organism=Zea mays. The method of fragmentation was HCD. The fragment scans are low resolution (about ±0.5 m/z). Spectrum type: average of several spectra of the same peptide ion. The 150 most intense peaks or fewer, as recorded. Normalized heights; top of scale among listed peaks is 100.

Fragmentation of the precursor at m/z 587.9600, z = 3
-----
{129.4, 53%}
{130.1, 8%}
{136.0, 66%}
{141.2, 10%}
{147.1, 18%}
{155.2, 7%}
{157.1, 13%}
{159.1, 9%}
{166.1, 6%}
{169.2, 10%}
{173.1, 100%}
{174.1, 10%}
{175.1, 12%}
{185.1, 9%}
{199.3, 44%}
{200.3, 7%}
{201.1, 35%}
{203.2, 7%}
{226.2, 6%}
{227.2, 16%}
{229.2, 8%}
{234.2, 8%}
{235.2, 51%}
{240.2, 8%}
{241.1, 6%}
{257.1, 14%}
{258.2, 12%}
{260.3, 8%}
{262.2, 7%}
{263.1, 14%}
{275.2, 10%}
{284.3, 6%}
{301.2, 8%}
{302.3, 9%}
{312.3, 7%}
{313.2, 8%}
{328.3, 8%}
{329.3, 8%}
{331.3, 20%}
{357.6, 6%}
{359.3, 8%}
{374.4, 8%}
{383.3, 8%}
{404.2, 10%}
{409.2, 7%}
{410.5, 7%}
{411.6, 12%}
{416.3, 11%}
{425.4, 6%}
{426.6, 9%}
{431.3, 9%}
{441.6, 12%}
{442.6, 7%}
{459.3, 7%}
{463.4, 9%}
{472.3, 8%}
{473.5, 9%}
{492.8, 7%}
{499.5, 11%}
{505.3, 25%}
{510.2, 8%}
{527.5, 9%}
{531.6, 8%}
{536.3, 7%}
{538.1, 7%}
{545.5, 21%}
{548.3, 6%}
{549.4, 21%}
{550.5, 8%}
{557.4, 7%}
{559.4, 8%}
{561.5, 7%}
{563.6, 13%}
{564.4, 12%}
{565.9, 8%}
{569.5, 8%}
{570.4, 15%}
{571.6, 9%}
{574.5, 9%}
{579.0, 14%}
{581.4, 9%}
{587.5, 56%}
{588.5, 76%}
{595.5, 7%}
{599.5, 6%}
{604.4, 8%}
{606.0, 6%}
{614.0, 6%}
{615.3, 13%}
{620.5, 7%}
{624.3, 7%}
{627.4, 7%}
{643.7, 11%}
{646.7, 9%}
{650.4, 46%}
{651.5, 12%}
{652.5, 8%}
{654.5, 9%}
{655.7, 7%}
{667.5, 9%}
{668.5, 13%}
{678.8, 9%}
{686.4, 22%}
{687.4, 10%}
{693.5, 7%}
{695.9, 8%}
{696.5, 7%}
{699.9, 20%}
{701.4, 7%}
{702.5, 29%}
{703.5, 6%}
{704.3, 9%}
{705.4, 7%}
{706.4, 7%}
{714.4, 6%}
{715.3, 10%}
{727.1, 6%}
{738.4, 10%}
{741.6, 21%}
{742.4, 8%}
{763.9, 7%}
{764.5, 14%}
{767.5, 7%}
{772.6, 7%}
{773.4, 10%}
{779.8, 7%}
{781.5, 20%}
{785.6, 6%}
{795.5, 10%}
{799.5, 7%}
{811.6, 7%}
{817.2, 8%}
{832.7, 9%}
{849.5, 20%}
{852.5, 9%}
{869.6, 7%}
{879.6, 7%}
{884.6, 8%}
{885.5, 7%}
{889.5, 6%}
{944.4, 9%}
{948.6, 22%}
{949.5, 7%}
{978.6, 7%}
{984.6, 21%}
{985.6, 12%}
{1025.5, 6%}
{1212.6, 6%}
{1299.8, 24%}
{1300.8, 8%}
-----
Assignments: 147.1 (y1 +K), 275.2 (y2 +Q), 404.2 (y3 +E), 505.3 (y4 +T), 604.4 (y5 +V), 741.6 (y6 +H), 869.6 (y7 +Q), 984.6 (y8 +D), 549.4 (y9²⁺ +I), 1212.6 (y10 +D), 1299.8 (y11 +S), 650.4 (y11²⁺), 699.9 (y12²⁺ +V), 781.5 (y13²⁺ +Y), 201.1 (b2 +TV), 463.4 (b4 +YV), 173.1 (a2), 136.0 (imm. Y), 742.4 (y6 M+1), 985.6 (y8 M+1), 1300.8 (y11 M+1)
Top candidate: TVYVSDIDQHVTEQK
Confidence: 0.99
Mods: none; Theoretical neutral mass: 1760.8581 Da; Residues whose order the peaks leave open: T1-V2